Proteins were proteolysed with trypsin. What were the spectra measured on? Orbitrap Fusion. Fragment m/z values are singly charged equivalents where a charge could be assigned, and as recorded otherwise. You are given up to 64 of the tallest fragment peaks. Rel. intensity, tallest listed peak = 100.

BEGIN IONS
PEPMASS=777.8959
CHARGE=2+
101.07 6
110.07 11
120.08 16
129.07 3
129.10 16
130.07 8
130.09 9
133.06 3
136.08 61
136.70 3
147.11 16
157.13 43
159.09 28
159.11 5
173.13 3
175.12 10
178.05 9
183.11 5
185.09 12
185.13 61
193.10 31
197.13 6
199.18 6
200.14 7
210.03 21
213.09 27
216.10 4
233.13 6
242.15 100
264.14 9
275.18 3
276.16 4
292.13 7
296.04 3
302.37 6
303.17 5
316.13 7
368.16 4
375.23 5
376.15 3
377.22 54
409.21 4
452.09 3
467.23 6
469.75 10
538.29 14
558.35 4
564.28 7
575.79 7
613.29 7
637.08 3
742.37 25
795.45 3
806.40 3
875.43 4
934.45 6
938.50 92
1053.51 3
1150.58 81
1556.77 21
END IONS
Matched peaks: int. AG-CO at 101.07, imm. F at 120.08, int. AG at 129.07, y(1)-H2O at 129.10, y(1)-NH3 at 130.09, imm. Y at 136.08, y(1) at 147.11, a(2) at 157.13, int. PD-CO at 185.09, b(2) at 185.13, int. PV at 197.13, int. PD at 213.09, b(3) at 242.15, y(2) at 276.16, int. AGY at 292.13, int. GFY at 368.16, y(3) at 375.23, int. YPD at 376.15, int. PDPV at 409.21, int. VGFY at 467.23, y(8)^2 at 469.75, y(4) at 538.29, int. PVGFY at 564.28, y(10)^2 at 575.79, int. PDPVGF at 613.29, y(6) at 742.37, y(8) at 938.50, y(10) at 1150.58
Putative peptide: IAGYPDPVGFYVEK (99%)
Monoisotopic mass: 1553.7766 Da
Explained intensity: 69%
Bonds covered: 9 of 13
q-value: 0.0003
Measured neutral mass: 1553.777 Da
Order taken from the database: I1-A2, P5-D6, P7-V8, G9-F10